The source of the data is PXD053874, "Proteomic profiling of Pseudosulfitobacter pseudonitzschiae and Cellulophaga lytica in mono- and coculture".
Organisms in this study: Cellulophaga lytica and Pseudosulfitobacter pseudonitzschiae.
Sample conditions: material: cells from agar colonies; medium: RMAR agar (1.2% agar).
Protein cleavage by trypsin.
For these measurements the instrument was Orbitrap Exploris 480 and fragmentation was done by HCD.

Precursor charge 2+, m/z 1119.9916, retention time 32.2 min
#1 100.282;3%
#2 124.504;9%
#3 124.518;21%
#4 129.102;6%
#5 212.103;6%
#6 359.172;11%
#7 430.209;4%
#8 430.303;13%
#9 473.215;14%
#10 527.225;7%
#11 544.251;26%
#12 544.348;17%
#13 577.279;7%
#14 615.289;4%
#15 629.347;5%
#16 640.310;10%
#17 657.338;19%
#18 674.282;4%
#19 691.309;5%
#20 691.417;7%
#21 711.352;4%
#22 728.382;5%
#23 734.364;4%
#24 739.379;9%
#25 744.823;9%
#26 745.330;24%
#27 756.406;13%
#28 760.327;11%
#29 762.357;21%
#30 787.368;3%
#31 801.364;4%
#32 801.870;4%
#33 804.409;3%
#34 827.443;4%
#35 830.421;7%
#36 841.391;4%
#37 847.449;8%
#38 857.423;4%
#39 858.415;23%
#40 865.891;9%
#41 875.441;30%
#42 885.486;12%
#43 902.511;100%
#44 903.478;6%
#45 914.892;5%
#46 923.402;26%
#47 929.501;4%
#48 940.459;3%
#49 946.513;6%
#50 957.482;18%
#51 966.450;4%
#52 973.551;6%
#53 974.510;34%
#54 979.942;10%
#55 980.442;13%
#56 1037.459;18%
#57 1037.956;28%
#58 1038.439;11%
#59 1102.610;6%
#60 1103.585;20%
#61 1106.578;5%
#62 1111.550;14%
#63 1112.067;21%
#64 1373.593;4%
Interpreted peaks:
b_6 760.327
b_11 1373.593
b_12++ 744.823
b_13++ 801.364
b_14++ 865.891
b_15++ 923.402
b_16++ 979.942
b_17++ 1037.459
b_15-NH3++ 914.892
b_13++ M+1 801.870
b_16++ M+1 980.442
b_17++ M+1 1037.956
Leading candidate: KEMQQDQRVDDDIEDLDF
Match confidence: probable
PTMs: none | Molecular formula: C92H143N25O38S | Calculated monoisotopic mass: 2237.9747 Da | Matched intensity: 18% | Source protein: Peptidoglycan glycosyltransferase (Celly_1413, F0RHX6) | Residues: 763-780 | Neutral mass: 2237.969 Da